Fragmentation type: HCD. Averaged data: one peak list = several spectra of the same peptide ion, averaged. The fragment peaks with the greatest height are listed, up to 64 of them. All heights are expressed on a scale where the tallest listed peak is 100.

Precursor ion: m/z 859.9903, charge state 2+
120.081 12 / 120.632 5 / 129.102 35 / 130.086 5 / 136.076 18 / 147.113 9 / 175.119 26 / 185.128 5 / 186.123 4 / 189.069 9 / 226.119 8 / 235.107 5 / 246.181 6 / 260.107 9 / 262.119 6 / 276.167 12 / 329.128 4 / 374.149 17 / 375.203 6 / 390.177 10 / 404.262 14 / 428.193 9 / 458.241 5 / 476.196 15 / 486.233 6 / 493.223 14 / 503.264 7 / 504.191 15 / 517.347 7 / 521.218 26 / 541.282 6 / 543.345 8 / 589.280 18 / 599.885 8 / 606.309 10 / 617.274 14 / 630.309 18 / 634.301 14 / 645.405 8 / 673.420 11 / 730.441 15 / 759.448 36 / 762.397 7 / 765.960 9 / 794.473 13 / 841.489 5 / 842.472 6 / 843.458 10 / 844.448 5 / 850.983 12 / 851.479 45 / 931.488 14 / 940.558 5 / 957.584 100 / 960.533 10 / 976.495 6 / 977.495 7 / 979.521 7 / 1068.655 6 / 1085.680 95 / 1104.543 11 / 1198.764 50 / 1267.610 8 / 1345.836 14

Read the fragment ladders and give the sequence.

Neutral mass 1717.966 Da (precursor m/z 859.9903, 2+).

y ladder (C-terminus first), start = water + proton (19.018):
y1 175.119: +156.101 = R
y2 276.167: +101.048 = T
y3 404.262: +128.095 = K
y4 517.347: +113.085 = L/I
y5 645.405: +128.058 = Q
y6 759.448: +114.043 = N
y8 957.584: +198.136 = a mass that would fit V + V
y9 1085.680: +128.096 = K
y10 1198.764: +113.084 = L/I
y11 1345.836: +147.072 = F
Beyond the last y ion, up to the whole peptide (MH+): 373.14 = a gap of unknown composition

From the N-terminus, the b series, with one proton (1.007) as its origin:
b2 189.069: +188.062 = tentatively G + M, or S + T, order unknown
b3 260.107: +71.038 = A
b4 374.149: +114.042 = N
b5 521.218: +147.069 = F
b6 634.301: +113.083 = L/I
b7 762.397: +128.096 = K
b9 960.533: +198.136 = a mass that would fit V + V

What the steps support is [188.062 Da]ANFLK[198.136 Da]NQLKTR; they leave the rest open. I and L are not distinguished.

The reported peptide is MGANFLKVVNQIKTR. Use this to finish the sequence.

MG accounts for the 188.062 gap (calc. 188.062).
VV accounts for the 198.136 gap (calc. 198.137).
The whole peptide comes to 1717.966 Da, against 1717.966 measured.

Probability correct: 99%
Ions assigned: 120.081: F immonium, 175.119: y_1, 189.069: b_2, 260.107: b_3, 262.119: internal NF, 276.167: y_2, 374.149: b_4, 375.203: internal NFL, 390.177: internal GANF, 404.262: y_3, 493.223: a_5, 504.191: b_5-NH3, 517.347: y_4, 521.218: b_5, 543.345: y_9(2+), 599.885: y_10(2+), 606.309: a_6, 617.274: b_6-NH3, 634.301: b_6, 645.405: y_5, 673.420: y_11(2+), 730.441: y_12(2+), 759.448: y_6, 762.397: b_7, 765.960: y_13(2+), 794.473: y_14(2+), 841.489: y_7-NH3, 843.458: b_8-H2O, 844.448: b_8-H2O iso1, 850.983: precursor-H2O(2+), 851.479: precursor-NH3(2+), 940.558: y_8-NH3, 957.584: y_8, 960.533: b_9, 1068.655: y_9-NH3, 1085.680: y_9, 1198.764: y_10, 1345.836: y_11